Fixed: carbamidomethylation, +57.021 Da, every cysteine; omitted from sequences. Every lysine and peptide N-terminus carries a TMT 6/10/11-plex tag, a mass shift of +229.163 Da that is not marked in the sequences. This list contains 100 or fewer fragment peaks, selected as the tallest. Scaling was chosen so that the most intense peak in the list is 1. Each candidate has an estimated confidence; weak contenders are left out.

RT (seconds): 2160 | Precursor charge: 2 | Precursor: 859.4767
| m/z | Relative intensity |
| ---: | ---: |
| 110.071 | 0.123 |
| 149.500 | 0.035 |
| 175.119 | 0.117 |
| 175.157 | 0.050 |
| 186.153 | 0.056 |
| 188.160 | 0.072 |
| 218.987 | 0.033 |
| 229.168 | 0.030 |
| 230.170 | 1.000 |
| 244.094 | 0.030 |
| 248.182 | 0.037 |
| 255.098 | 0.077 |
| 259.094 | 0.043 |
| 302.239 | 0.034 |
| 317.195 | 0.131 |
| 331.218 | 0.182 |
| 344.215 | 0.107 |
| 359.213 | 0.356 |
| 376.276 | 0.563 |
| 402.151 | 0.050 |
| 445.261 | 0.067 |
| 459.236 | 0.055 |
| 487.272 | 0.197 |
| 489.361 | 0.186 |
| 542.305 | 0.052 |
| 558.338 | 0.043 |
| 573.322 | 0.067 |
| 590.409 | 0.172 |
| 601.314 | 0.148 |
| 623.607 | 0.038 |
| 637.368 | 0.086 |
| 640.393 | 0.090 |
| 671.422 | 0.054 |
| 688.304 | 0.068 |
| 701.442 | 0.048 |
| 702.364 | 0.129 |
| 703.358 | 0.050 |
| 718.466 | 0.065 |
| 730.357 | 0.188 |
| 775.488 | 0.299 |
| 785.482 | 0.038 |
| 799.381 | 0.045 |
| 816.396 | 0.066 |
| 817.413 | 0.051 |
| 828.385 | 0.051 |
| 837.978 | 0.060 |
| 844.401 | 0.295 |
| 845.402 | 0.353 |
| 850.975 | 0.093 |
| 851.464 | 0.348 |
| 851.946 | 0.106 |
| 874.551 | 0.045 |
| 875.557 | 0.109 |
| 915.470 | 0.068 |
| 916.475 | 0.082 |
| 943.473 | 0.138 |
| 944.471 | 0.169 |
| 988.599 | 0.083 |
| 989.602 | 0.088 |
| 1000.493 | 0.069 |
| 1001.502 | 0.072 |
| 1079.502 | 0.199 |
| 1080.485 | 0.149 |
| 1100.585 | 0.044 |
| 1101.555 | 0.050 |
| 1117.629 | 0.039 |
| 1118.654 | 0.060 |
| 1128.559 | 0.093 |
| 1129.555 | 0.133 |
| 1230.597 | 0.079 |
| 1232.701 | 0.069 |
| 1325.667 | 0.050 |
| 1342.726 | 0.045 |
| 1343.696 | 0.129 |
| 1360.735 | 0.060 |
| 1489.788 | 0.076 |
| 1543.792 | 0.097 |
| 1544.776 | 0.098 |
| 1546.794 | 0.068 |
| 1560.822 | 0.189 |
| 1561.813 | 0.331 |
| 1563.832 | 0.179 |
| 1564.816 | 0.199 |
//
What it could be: {"EQNENVGQTLK": "99%"}
Mods: only the fixed ones
Elemental formula: C67[13C]8H126N18[15N]2O25
Cleavages seen: 10 of 10
From protein: HAUS augmin-like complex subunit 5 (Haus5, Q9D786)
Protein positions: 561-571
Taxon: Mus musculus
Peaks accounted for: 230.170 whole tag; 331.218 a1; 359.213 b1; 376.276 y1; 487.272 b2; 489.361 y2; 573.322 a3; 590.409 y3; 601.314 b3; 701.442 y4-NH3; 702.364 a4; 718.466 y4; 730.357 b4; 775.488 y5; 844.401 b5; 874.551 y6; 915.470 a6; 943.473 b6; 988.599 y7; 989.602 y7 isotope; 1000.493 b7; 1001.502 b7 isotope; 1128.559 b8; 1342.726 y10-NH3

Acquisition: The study's record names Homo sapiens and Mus musculus. Sample conditions: method: TMT isobaric labelling, high pH reversed-phase fractionation, nanoLC-MS/MS DDA; fraction: fraction 7. Protease for the digest: trypsin. Fragmentation by HCD.